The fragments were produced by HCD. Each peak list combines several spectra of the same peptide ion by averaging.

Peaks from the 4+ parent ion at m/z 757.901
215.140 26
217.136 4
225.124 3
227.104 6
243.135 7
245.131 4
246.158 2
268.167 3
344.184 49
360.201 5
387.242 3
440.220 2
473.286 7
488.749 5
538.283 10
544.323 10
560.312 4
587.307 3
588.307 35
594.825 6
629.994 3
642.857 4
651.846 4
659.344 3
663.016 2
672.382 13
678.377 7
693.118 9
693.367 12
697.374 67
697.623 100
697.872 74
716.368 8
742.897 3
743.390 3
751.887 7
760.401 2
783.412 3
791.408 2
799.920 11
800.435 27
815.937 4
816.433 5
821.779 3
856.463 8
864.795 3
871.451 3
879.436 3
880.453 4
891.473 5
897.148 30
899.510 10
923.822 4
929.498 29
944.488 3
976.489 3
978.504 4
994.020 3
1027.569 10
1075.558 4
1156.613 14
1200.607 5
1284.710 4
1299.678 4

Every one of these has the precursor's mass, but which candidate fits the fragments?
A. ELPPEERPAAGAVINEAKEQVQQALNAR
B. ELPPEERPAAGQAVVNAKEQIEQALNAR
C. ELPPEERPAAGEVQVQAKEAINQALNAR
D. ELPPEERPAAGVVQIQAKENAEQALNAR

Answer: A

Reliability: near certain, 99%
Annotated peaks:
ion	m/z
y(2)	246.158
y(3)	360.201
y(4)	473.286
y(5)	544.323
y(6)	672.382
y(7)	800.435
y(8)	899.510
y(9)	1027.569
y(10)	1156.613
y(11)	1284.710
y(11)^2+	642.857
y(12)^2+	678.377
y(13)^2+	742.897
y(14)^2+	799.920
y(15)^2+	856.463
y(23)^3+	821.779
y(24)^3+	864.795
y(25)^3+	897.148
y(26)^3+	929.498
y(26)^4+	697.374
b(2)	243.135
b(13)^2+	659.344
y(7)-NH3	783.412
y(14)-NH3^2+	791.408
b(2)-H2O	225.124
b(12)-H2O	1200.607
b(13)-H2O	1299.678
a(2)	215.140
y(26)^4+ iso1	697.623
y(26)^4+ iso2	697.872
y(13)^2+ iso1	743.390